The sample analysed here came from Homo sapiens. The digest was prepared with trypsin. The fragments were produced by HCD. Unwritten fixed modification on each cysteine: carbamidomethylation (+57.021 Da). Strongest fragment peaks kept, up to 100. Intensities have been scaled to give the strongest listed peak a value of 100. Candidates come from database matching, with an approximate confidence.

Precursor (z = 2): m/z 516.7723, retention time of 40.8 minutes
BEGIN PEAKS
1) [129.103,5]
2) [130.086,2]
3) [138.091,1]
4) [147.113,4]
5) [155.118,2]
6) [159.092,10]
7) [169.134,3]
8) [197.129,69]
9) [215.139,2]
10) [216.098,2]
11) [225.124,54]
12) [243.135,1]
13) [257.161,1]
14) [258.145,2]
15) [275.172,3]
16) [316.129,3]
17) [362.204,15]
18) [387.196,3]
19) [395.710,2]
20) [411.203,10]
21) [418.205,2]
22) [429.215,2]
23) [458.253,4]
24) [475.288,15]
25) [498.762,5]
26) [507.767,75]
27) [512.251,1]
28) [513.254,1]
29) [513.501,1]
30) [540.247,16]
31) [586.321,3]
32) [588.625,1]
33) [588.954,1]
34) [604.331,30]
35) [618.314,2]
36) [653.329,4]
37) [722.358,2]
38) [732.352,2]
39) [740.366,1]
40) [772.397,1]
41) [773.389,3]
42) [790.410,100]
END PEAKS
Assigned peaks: 129.103 (y1-H2O+); 130.086 (y1-NH3+); 147.113 (y1+); 159.092 (imm(W)); 215.139 (a2+); 216.098 (int SQ); 225.124 (b2-H2O+); 243.135 (b2+); 257.161 (y2-H2O+); 258.145 (y2-NH3+); 275.172 (y2+); 316.129 (int WE); 362.204 (y3+); 387.196 (y6-NH3++); 395.710 (y6++); 411.203 (b3-H2O+); 429.215 (b3+); 475.288 (y4+); 507.767 (precursor-H2O++); 540.247 (b4-H2O+); 586.321 (y5-H2O+); 604.331 (y5+); 653.329 (b5-H2O+); 740.366 (b6-H2O+); 772.397 (y6-H2O+); 773.389 (y6-NH3+); 790.410 (y6+)
Top candidate: (+42.01)-TVWEISQK (very high)
Formula: C47H73N11O15
Precursor mass error: +1.2 ppm
Bond coverage: 6 of 7
Source protein: Ribonucleoside-diphosphate reductase large subunit (RRM1, P23921)
Residues: 682-689
Stretches of unproven order: T1-V2